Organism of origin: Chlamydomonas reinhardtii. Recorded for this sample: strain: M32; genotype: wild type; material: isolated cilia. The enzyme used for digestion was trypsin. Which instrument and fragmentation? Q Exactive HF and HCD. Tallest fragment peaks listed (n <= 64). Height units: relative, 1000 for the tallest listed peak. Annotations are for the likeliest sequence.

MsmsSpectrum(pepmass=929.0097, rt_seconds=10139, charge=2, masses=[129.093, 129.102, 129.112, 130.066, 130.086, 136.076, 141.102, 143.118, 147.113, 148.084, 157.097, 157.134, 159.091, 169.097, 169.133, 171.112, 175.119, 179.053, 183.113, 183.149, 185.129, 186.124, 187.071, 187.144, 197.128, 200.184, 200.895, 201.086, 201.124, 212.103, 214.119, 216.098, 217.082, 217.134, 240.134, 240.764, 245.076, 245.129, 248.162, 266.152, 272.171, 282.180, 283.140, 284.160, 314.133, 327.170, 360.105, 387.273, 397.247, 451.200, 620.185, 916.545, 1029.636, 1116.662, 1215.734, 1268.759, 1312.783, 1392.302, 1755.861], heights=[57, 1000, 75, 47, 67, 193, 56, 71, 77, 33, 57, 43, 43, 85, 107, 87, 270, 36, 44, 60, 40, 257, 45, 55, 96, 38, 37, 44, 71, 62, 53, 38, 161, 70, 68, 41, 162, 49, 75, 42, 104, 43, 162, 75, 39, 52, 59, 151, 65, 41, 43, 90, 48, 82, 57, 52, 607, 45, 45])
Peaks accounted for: 175.119 is y1+, 387.273 is y3+, 916.545 is y8+, 1029.636 is y9+, 1116.662 is y10+, 1215.734 is y11+, 1312.783 is y12+, 245.076 is b2+, 360.105 is b3+, 217.082 is a2+, 266.152 is internal PVS-H2O, 284.160 is internal PVS, 397.247 is internal PVSI, 129.112 is Imm-R
Best hit: DEDGKPVSIVTLTDVLR
Confidence: very high
Runners-up: -
PTMs: none; Chemical formula: C80H137N21O29; Error: +8.5 ppm; Intensity explained: 33%; Bonds covered: 9 of 16; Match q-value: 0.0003; Protein: CBS domain-containing protein (CHLRE_12g528000v5, A8J5B8); Termini: one end was not made by the enzyme; Residues the ladder does not order: D1-E2, G4-K5, V10-D14, V15-L16